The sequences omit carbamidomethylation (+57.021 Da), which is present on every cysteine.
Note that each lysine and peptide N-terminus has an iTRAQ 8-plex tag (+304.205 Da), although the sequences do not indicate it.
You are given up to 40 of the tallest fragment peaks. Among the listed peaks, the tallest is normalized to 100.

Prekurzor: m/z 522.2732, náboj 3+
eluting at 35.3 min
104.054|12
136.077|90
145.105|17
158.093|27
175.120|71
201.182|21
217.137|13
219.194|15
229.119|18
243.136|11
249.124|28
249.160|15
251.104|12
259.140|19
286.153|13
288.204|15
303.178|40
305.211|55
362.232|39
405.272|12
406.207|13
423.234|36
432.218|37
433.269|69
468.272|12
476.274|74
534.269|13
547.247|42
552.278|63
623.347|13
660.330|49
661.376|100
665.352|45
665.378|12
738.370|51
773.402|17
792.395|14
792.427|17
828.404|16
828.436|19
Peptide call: QLDMILDEQR
Certainty: 0.90
Not ruled out: GNFNYIEFTR (prob. 0.05)
Modifications: only the fixed ones | Calculated monoisotopic mass: 1563.8233 Da | Mass error: -16.3 ppm | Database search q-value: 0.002 | Protein's organism: Felis catus | Precursor neutral mass: 1563.798 Da
Interpreted peaks (top candidate):
661.376,b3
175.120,y1
433.269,b1
305.211,intact tag
660.330,y5
547.247,y4
303.178,y2
432.218,y3
158.093,y1-NH3
229.119,int LD
792.427,b4
773.402,y6
286.153,y2-NH3
405.272,a1
104.054,imm(M)

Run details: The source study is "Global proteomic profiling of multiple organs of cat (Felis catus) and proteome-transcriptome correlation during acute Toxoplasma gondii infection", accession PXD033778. The sample under study is from Felis catus. Conditions of this sample: time: 7 days post-infection. Enzymatic digestion was performed using trypsin. The measurements were made on TripleTOF 5600.